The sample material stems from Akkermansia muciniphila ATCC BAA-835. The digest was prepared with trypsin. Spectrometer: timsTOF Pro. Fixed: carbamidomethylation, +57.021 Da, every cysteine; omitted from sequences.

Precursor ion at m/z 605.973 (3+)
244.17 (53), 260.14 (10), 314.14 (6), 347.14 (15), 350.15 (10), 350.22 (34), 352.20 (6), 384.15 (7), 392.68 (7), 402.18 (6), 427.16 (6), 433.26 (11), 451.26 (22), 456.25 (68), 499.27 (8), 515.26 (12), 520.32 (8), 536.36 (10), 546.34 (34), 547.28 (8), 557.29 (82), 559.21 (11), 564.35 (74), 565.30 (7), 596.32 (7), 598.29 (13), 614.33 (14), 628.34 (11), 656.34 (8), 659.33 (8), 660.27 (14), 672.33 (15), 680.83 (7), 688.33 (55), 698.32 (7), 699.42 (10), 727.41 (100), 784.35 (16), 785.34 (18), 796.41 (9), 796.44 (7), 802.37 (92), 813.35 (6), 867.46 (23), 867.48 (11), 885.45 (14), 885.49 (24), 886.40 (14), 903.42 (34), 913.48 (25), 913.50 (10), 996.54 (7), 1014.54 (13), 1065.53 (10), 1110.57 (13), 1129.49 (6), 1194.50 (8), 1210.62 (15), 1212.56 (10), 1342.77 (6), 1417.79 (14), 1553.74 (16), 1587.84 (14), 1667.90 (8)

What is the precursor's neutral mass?
1814.897 Da, found by subtracting 1.00728 from the m/z and multiplying the difference by 3.

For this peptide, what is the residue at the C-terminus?
Residue: lysine (K).

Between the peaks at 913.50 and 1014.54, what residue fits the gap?
Subtraction gives 101.04, which matches the residue mass of threonine (T) (101.05).

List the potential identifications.
VLHTIYWTNMTPDPK
Reliability: 99%

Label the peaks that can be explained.
y2	244.17
internal TPD	314.14
internal TNM	347.14
internal YW	350.15
b3	350.22
internal LHT	352.20
y7-H2O^2	392.68
internal WTN	402.18
b4-H2O	433.26
b4	451.26
y4	456.25
internal HTIY	515.26
a5	536.36
b5-H2O	546.34
y5	557.29
b5	564.35
b11-NH3^2	672.33
b11^2	680.83
y6	688.33
a6	699.42
b6	727.41
y7-H2O	784.35
y7-NH3	785.34
y7	802.37
a7	885.49
y8-NH3	886.40
y8	903.42
b7	913.50
b8-H2O	996.54
b8	1014.54
b9-H2O	1110.57

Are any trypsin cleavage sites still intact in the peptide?
Zero.